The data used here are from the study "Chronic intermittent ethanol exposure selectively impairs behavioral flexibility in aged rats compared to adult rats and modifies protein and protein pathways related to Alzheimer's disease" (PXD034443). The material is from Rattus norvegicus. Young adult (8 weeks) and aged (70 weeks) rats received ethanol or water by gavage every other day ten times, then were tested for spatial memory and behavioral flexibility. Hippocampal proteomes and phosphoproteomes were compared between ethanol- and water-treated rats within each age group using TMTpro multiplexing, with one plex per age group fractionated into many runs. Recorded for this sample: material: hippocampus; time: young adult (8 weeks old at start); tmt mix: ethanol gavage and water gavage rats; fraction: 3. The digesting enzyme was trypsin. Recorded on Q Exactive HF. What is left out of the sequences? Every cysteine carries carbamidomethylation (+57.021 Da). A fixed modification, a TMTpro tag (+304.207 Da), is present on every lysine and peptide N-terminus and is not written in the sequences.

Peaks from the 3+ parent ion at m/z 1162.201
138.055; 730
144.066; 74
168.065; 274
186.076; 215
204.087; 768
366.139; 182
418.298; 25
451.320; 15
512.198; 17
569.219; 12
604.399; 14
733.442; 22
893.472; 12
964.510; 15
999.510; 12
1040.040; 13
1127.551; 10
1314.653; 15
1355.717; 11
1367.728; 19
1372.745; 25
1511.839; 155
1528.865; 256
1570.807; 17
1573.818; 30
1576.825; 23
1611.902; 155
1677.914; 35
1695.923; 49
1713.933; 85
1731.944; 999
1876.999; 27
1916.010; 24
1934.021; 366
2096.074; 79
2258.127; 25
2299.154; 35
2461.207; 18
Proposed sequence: LSVECANK plus an N-glycan near 1956 Da; its composition is open
Confidence in the match: fairly high, 90%
Observed mass: 3483.581 Da
Peaks accounted for: ox HexNAc fragment 138.055, ox HexNAc fragment 144.066, ox HexNAc-2H2O 168.065, ox HexNAc-H2O 186.076, ox HexNAc 204.087, ox HexHexNAc 366.139, b1 418.298, y1 451.320, ox HexHexNAcFuc 512.198, b3 604.399, b4 733.442, b5 893.472, b6 964.510, Y0 1528.865, Y1 1731.944